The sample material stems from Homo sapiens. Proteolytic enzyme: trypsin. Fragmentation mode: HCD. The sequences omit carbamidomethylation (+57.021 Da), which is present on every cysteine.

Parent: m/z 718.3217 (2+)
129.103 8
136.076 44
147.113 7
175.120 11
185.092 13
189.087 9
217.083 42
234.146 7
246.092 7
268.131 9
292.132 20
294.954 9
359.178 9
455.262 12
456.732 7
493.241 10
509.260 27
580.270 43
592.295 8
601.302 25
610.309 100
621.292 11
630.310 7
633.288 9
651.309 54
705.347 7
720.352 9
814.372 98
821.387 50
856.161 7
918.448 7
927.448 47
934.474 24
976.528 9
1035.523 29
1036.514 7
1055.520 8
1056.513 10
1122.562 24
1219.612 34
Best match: TDYQLYASGSSSR selected as M+1
Confidence in the match: 70%
Close rivals: TDYQ(+0.98)LYASGSSSR (prob. 20%)
A deamidated peptide is hard to tell from a heavier isotope of the unmodified one.
Protein match: TAF5-like RNA polymerase II p300/CBP-associated factor-associated factor 65 kDa subunit 5L (TAF5L, O75529)
Residues: 205-217
Neutral mass: 1434.629 Da (M+1 peak)
Annotation, assuming the first:
ion	m/z
y8	814.372
y7	651.309
y9	927.448
Y immonium	136.076
y6	580.270
b2	217.083
internal YQ	292.132
b5	621.292
y1	175.120
y5	493.241
a2	189.087
y10	1055.520